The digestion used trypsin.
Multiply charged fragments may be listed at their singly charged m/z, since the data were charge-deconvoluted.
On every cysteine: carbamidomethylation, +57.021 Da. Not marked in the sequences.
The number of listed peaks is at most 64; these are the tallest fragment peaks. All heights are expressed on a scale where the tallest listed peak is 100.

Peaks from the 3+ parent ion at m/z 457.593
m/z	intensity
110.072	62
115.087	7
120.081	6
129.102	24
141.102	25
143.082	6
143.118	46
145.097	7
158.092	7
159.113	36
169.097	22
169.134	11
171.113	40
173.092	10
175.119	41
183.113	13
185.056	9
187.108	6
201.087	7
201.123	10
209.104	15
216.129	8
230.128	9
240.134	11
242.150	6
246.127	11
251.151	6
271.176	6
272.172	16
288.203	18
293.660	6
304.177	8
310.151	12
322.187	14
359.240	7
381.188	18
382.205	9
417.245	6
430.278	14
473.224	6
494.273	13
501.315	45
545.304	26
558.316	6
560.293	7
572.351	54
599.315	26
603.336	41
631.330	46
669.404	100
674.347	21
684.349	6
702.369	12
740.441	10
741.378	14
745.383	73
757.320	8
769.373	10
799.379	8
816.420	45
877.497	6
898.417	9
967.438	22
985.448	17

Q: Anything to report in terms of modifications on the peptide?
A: No, nothing to report.

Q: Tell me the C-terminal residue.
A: R (arginine).

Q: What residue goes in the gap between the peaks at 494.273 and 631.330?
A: Measured gap 137.057 versus residue mass 137.059: a match to histidine (H).

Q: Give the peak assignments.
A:
mz,ion
175.119,y1 +R
288.203,y2 +L
359.240,y3 +A
430.278,y4 +A
501.315,y5 +A
572.351,y6 +A
669.404,y7 +P
740.441,y8 +A
877.497,y9 +H
173.092,b2 +AT
310.151,b3 +H
381.188,b4 +A
494.273,b5 +L
631.330,b6 +H
702.369,b7 +A
158.092,y1-NH3
271.176,y2-NH3
145.097,a2
603.336,a6
115.087,internal-AA-CO
141.102,internal-AP-CO
143.082,internal-AA
169.097,internal-AP
209.104,internal-HA
240.134,internal-APA
251.151,internal-LH
322.187,internal-HAL
110.072,immonium H

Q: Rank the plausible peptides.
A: ATHALHAPAAAALR
Assignment confidence: high, 99%

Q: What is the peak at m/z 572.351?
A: For m/z 572.351, the assignment is y6: the last 6 residues (AAAALR), charge 1+.